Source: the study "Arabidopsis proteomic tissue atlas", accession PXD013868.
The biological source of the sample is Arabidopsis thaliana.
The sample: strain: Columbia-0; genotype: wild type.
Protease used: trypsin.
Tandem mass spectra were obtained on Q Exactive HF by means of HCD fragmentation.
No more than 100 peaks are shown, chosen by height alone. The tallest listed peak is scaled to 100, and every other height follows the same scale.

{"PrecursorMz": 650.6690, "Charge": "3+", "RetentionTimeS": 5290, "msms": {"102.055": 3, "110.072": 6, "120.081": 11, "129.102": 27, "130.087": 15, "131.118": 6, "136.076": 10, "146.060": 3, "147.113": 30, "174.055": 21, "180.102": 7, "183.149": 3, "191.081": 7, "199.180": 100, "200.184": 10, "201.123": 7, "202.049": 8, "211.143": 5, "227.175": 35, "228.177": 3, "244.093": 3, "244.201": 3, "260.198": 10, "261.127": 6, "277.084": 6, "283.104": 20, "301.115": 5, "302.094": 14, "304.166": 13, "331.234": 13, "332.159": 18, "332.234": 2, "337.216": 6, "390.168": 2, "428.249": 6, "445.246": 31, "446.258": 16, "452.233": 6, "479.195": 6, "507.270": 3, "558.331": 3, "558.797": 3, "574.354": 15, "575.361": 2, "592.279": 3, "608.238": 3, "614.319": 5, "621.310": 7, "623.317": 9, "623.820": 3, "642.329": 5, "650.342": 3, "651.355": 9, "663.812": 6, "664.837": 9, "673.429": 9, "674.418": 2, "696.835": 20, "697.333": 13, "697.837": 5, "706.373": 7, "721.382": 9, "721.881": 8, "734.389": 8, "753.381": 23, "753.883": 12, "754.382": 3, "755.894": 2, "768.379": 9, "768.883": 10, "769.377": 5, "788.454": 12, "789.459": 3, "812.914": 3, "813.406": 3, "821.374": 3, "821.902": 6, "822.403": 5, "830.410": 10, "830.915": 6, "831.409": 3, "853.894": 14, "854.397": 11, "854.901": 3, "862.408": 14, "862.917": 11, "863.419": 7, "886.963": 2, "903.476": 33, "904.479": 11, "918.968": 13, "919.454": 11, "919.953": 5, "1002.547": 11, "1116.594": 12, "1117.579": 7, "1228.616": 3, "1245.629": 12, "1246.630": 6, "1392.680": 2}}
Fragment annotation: y1 = 147.113, y2 = 260.198, y3 = 331.234, y4 = 446.258, y5 = 574.354, y6 = 673.429, y6^2+ = 337.216, y7 = 788.454, y8 = 903.476, y9 = 1002.547, y10 = 1116.594, y10^2+ = 558.797, y11 = 1245.629, y11^2+ = 623.317, y12 = 1392.680, y12^2+ = 696.835, y13^2+ = 753.381, y14^2+ = 862.408, y15^2+ = 918.968, b2 = 227.175, b3 = 445.246, b4 = 558.331, y1-18 = 129.102, y1-17 = 130.087, y4-18 = 428.249, y11-17 = 1228.616, y11-18^2+ = 614.319, y12-64^2+ = 664.837, y13-64^2+ = 721.382, y14-64^2+ = 830.410, y14-17^2+ = 853.894, y15-64^2+ = 886.963, a2 = 199.180, EN internal = 244.093, LM[Oxidation] internal = 261.127, M[Oxidation]E internal = 277.084, LW[Dioxidation]-28 internal = 304.166, LW[Dioxidation] internal = 332.159, LM[Oxidation]E internal = 390.168, W[Dioxidation]LM[Oxidation] internal = 479.195, LW[Dioxidation]LM[Oxidation] internal = 592.279, W[Dioxidation]LM[Oxidation]E internal = 608.238, immonium E = 102.055, a2 13C = 200.184, b2 13C = 228.177, y3 13C = 332.234, y5 13C = 575.361, y11^2+ 13C = 623.820, y12^2+ 13C = 697.333, y12^2+ 13C2 = 697.837, y13-64^2+ 13C = 721.881, y13^2+ 13C = 753.883, y13^2+ 13C2 = 754.382, y7 13C = 789.459, y14-64^2+ 13C = 830.915, y14-64^2+ 13C2 = 831.409, y14-17^2+ 13C = 854.397, y14-17^2+ 13C2 = 854.901, y8 13C = 904.479, y11 13C = 1246.630
Likeliest peptide: LLW[Dioxidation]LM[Oxidation]ENVDDVKDAIK
P(correct): 0.90
Alternatives: none found
Mods: dioxidation on W3 and oxidation on M5
Elemental formula: C86H140N20O29S
Calculated monoisotopic mass: 1948.9816 Da
Explained intensity: 71%
Backbone bonds with an ion: 15 of 15